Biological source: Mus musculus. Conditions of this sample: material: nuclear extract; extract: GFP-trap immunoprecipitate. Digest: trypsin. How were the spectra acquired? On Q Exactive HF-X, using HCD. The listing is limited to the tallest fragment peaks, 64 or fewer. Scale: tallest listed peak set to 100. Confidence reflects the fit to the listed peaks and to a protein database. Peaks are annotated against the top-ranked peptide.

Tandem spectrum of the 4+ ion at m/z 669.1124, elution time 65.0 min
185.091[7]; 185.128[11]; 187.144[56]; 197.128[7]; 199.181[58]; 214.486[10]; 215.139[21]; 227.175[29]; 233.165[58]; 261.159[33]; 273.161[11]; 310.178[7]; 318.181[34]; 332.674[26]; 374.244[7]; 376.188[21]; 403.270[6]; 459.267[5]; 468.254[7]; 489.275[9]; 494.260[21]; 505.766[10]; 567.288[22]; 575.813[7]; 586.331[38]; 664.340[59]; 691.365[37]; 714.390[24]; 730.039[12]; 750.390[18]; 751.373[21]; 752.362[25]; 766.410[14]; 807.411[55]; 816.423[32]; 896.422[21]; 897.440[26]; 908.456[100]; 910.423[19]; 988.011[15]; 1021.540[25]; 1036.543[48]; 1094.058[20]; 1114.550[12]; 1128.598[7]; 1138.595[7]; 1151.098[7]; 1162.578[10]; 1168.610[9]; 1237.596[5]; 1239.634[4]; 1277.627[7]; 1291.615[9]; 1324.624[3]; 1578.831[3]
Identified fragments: 310.178 -> y2, 494.260 -> y4, 752.362 -> y7, 988.011 -> y18²⁺, 1036.543 -> y19²⁺, 691.365 -> y19³⁺, 1094.058 -> y20²⁺, 816.423 -> y22³⁺, 227.175 -> b2, 374.244 -> b3, 199.181 -> a2, 376.188 -> int(FLD), 489.275 -> int(LFLD)
Peptide call: ILFLDPSGKVRPEIINESGNPSYK
Est. probability: 0.90
Calculated monoisotopic mass: 2672.4174 Da; Bonds covered: 8 of 23; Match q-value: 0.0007; Organism: Mus musculus
Likely co-fragmented peptide: VAFITGGGSGIGFR/2 at m/z 669.86, with 318.181 -> b3, 750.390 -> y8, 807.411 -> y9, 908.456 -> y10, 1021.540 -> y11, 1168.610 -> y12